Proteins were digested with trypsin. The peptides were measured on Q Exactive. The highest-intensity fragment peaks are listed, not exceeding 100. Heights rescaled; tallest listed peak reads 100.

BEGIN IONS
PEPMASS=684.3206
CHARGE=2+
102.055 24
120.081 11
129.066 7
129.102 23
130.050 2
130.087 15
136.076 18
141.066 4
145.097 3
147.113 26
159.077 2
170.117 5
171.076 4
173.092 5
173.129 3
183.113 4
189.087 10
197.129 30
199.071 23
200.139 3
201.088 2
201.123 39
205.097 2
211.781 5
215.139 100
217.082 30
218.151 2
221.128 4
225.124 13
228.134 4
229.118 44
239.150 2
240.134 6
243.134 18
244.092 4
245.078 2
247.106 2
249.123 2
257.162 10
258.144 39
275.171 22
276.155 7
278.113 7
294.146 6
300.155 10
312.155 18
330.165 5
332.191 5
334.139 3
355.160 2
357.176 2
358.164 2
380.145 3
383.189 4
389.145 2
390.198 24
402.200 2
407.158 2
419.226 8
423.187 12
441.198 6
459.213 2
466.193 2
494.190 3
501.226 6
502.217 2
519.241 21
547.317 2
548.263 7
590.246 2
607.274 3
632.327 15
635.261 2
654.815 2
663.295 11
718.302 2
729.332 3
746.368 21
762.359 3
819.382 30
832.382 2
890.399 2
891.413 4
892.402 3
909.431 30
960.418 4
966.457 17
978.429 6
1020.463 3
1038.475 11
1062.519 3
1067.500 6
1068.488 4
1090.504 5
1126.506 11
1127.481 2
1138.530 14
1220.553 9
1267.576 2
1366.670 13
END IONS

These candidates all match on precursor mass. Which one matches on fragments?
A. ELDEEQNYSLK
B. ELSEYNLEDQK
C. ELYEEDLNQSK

Choice B, ELSEYNLEDQK.

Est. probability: 0.99
Peaks accounted for:
  147.113 y(1) +K
  275.171 y(2) +Q
  390.198 y(3) +D
  519.241 y(4) +E
  632.327 y(5) +L
  746.368 y(6) +N
  909.431 y(7) +Y
  1038.475 y(8) +E
  243.134 b(2) +EL
  330.165 b(3) +S
  459.213 b(4) +E
  129.102 y(1)-H2O
  130.087 y(1)-NH3
  257.162 y(2)-H2O
  258.144 y(2)-NH3
  501.226 y(4)-H2O
  502.217 y(4)-NH3
  891.413 y(7)-H2O
  892.402 y(7)-NH3
  1020.463 y(8)-H2O
  225.124 b(2)-H2O
  312.155 b(3)-H2O
  441.198 b(4)-H2O
  718.302 b(6)-H2O
  102.055 a(1)
  215.139 a(2)
  173.129 internal LS-CO
  183.113 internal LS-H2O
  189.087 internal SE-CO
  199.071 internal SE-H2O
  200.139 internal NL-CO
  201.123 internal LS
  217.082 internal SE
  228.134 internal NL
  244.092 internal DQ
  245.078 internal ED
  278.113 internal YN
  357.176 internal NLE
  358.164 internal LED
  380.145 internal SEY
  389.145 internal EYN-H2O
  407.158 internal EYN
  494.190 internal SEYN
  136.076 Imm-Y